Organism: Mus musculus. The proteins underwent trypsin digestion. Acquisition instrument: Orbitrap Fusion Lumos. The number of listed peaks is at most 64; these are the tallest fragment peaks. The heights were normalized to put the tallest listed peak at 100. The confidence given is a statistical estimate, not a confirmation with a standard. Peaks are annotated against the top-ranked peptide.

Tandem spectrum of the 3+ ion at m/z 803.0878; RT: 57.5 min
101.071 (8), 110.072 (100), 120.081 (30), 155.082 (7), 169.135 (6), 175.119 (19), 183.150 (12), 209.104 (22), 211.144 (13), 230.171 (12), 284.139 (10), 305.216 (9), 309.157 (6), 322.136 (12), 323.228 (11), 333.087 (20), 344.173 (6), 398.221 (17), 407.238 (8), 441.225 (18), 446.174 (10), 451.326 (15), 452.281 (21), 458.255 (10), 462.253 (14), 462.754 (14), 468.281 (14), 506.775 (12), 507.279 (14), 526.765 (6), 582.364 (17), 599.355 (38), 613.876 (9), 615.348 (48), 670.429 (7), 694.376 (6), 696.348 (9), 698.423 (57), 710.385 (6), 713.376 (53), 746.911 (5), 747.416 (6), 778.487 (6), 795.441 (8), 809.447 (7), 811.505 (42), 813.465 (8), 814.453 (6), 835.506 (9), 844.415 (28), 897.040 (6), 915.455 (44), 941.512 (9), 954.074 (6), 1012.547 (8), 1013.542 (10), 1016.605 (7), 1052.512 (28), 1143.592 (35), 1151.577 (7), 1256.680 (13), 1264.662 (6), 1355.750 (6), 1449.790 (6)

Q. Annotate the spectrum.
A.
175.119: y1 +R
458.255: y3 +PW
713.376: y6 +PGT
844.415: y7 +M
915.455: y8 +A
1052.512: y9 +H
526.765: y9++
1151.577: y10 +V
1264.662: y11 +L
452.281: b1 +[+304.2071]-F
599.355: b2 +F
698.423: b3 +V
811.505: b4 +L
1143.592: b7 +C[+57.0215]GD
1256.680: b8 +L
1355.750: b9 +V
746.911: b10++ +H
344.173: y2-NH3
441.225: y3-NH3
696.348: y6-NH3
670.429: a3
155.082: int PG
209.104: int HA
284.139: int PW
333.087: int C[+57.0215]GD
446.174: int LC[+57.0215]GD
110.072: Imm-H
120.081: Imm-F
305.216: tag ion
747.416: b10++ iso1

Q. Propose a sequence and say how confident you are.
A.
1. [+304.2071]-FFVLC[+57.0215]GDLVHAMPGTPWR (high, 99%)

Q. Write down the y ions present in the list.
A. y1, y3, y6, y7, y8, y9, y10 and y11.

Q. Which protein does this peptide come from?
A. Serine/threonine-protein phosphatase CPPED1 (Cpped1, Q8BFS6), residues 84 to 101.

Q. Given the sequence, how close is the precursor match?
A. theoretical_mz=803.0840; error=+4.7 ppm.